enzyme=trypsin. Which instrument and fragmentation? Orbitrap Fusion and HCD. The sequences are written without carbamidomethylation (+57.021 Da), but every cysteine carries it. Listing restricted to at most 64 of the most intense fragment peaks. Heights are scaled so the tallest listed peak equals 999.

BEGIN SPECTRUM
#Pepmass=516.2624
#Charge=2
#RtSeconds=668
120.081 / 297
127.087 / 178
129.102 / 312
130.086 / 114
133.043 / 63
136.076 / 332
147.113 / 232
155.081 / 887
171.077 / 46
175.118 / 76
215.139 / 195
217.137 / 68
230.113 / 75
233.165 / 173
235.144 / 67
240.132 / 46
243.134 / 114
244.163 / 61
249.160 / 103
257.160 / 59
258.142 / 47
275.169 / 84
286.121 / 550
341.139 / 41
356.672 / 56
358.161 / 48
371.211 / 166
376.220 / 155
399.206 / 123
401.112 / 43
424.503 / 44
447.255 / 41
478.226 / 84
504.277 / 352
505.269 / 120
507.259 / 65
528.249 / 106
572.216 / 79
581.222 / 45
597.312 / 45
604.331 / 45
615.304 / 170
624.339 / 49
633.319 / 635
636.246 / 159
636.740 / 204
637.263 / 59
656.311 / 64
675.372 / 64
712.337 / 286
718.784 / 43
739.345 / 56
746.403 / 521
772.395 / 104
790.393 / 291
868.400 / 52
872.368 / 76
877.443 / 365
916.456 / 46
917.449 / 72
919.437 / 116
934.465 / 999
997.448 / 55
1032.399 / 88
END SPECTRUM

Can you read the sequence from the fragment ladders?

The uncharged mass of the precursor at m/z 516.2624 (2+) is 1030.510 Da.

Stepping through the y ions from the C-terminus, beginning from water plus a proton (19.018):
y1 147.113: +128.095 = K
y2 275.169: +128.056 = Q
y3 376.220: +101.051 = T
y4 447.255: +71.035 = A
y5 504.277: +57.022 = G
y6 633.319: +129.042 = E
y7 746.403: +113.084 = L/I
y8 877.443: +131.040 = M
y9 934.465: +57.022 = G
From the last y ion up to MH+: 97.05 = P

b series read N-terminus first; origin at a proton (1.007):
b2 155.081: +154.074 = a gap that may be G + P (this step gives no order)
b3 286.121: +131.040 = M
b4 399.206: +113.085 = L/I
b5 528.249: +129.043 = E
b? 656.311: +128.062 = a gap that may be Q, or A + G (this step gives no order)
Remaining mass between the last b ion and MH+ - H2O: 357.20 = residues left unassigned

The peptide PGMIEGATQK is the match, with a theoretical mass of 1030.512 Da. The masses do not tell L from I, so that choice is not read from the ladders.

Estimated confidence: very strong, 99%
Fragment matches: 147.113 y1 | 275.169 y2 | 376.220 y3 | 447.255 y4 | 504.277 y5 | 633.319 y6 | 746.403 y7 | 877.443 y8 | 934.465 y9 | 155.081 b2 | 286.121 b3 | 399.206 b4 | 528.249 b5 | 656.311 b7 | 129.102 y1-H2O | 130.086 y1-NH3 | 257.160 y2-H2O | 258.142 y2-NH3 | 615.304 y6-H2O | 916.456 y9-H2O | 739.345 b8-H2O | 127.087 a2 | 371.211 a4 | 507.259 prec-H2O 2+ | 215.139 int IE-CO | 230.113 int TQ | 243.134 int IE